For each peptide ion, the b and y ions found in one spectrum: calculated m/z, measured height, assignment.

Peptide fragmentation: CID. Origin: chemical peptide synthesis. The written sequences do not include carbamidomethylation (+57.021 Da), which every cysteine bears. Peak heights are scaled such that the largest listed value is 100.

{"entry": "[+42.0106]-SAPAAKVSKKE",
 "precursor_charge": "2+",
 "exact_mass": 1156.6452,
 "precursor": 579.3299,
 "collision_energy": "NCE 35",
 "m_z": [479.290, 505.803, 514.809, 882.504, 276.155, 667.377, 718.446, 957.573, 789.483, 369.177, 441.756, 491.282, 590.351, 298.140, 440.214, 860.520, 754.409, 404.250, 430.764],
 "y": [100.0, 67.0, 33.0, 26.0, 15.0, 12.0, 10.0, 10.0, 9.0, 8.0, 8.0, 7.0, 7.0, 6.0, 6.0, 6.0, 5.0, 4.0, 1.0],
 "ann": ["y9^2+", "b10^2+", "y10^2+", "b9", "y2", "b7", "y6", "y9", "y7", "b4", "b9^2+", "y4", "y5", "b3", "b5", "y8", "b8", "y3", "y8^2+"]}

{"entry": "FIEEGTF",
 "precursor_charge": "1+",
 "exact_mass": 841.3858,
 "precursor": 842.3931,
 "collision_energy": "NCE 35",
 "m_z": [677.314, 519.245, 582.241, 576.266, 453.198, 390.202, 261.160, 267.134, 695.325, 324.155],
 "y": [100.0, 29.0, 26.0, 22.0, 15.0, 8.0, 4.0, 3.0, 3.0, 1.0],
 "ann": ["b6", "b4", "y5", "b5", "y4", "b3", "b2", "y2", "y6", "y3"]}

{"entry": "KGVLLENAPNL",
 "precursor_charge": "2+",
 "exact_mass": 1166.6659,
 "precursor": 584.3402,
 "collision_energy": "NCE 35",
 "m_z": [825.483, 518.793, 343.198, 528.278, 511.360, 770.404, 754.446, 398.276, 640.403, 657.320, 461.771, 883.488, 414.235, 285.192, 1036.579, 922.536, 246.145, 413.245, 982.557, 186.124],
 "y": [100.0, 89.0, 52.0, 41.0, 32.0, 17.0, 15.0, 12.0, 12.0, 12.0, 11.0, 10.0, 9.0, 6.0, 6.0, 5.0, 4.0, 4.0, 3.0, 1.0],
 "ann": ["b8", "b10^2+", "y3", "y5", "b5", "y7", "b7", "b4", "b6", "y6", "b9^2+", "y8", "y4", "b3", "b10", "b9", "y2", "b8^2+", "y9", "b2"]}

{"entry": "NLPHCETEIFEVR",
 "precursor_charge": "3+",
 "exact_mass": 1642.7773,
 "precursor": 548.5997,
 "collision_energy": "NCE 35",
 "m_z": [708.832, 491.208, 274.187, 663.382, 403.230, 981.409, 228.134, 621.285, 332.195, 685.806, 275.653, 175.119, 426.687, 792.425, 511.761, 735.340, 751.319, 1094.494, 376.163, 447.240, 852.367],
 "y": [100.0, 18.0, 14.0, 12.0, 9.0, 9.0, 7.0, 7.0, 6.0, 5.0, 4.0, 3.0, 3.0, 3.0, 2.0, 2.0, 2.0, 2.0, 1.0, 1.0, 1.0],
 "ann": ["y11^2+", "b8^2+", "y2", "y5", "y3", "b8", "b2", "b10^2+", "y5^2+", "b11^2+", "y4^2+", "y1", "b7^2+", "y6", "y8^2+", "b12^2+", "b6", "b9", "b6^2+", "y7^2+", "b7"]}

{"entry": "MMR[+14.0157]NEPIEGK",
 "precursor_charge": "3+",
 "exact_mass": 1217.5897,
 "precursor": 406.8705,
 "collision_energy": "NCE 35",
 "m_z": [544.282, 543.314, 338.649, 272.160, 478.762, 676.291, 508.239, 387.175, 204.134, 446.261, 333.177, 443.717, 263.088, 274.128, 547.248, 433.205, 536.749],
 "y": [100.0, 54.0, 46.0, 36.0, 33.0, 17.0, 16.0, 15.0, 13.0, 13.0, 8.0, 7.0, 4.0, 3.0, 3.0, 2.0, 2.0],
 "ann": ["y9^2+", "y5", "b5^2+", "y5^2+", "y8^2+", "b5", "b8^2+", "b6^2+", "y2", "y4", "y3", "b7^2+", "b2", "b4^2+", "b4", "b3", "b9^2+"]}

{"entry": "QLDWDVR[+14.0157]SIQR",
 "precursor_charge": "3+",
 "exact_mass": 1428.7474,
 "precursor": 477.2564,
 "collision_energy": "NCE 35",
 "m_z": [386.743, 444.257, 594.810, 537.296, 651.352, 337.209, 658.283, 303.178, 503.294, 242.150, 464.238],
 "y": [100.0, 42.0, 23.0, 17.0, 15.0, 10.0, 8.0, 6.0, 3.0, 1.0, 1.0],
 "ann": ["y6^2+", "y7^2+", "y9^2+", "y8^2+", "y10^2+", "y5^2+", "b5", "y2", "y4", "b2", "b7^2+"]}

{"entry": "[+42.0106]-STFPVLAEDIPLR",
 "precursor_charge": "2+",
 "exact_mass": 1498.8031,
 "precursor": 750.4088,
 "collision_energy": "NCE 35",
 "m_z": [385.256, 1115.562, 561.830, 1122.652, 742.409, 813.446, 687.371, 498.340, 887.451, 574.287, 926.531, 613.367, 685.888, 635.364, 1002.478, 378.166, 758.408, 513.303, 1025.599, 1212.615, 231.098, 475.219, 288.203, 1269.720, 1325.699],
 "y": [100.0, 70.0, 42.0, 42.0, 32.0, 31.0, 28.0, 19.0, 17.0, 16.0, 16.0, 15.0, 15.0, 14.0, 14.0, 12.0, 7.0, 6.0, 5.0, 3.0, 2.0, 2.0, 1.0, 1.0, 1.0],
 "ann": ["y3", "b10", "y10^2+", "y10", "y6", "y7", "b6", "y4", "b8", "b5", "y8", "y5", "y12^2+", "y11^2+", "b9", "b3", "b7", "y9^2+", "y9", "b11", "b2", "b4", "y2", "y11", "b12"]}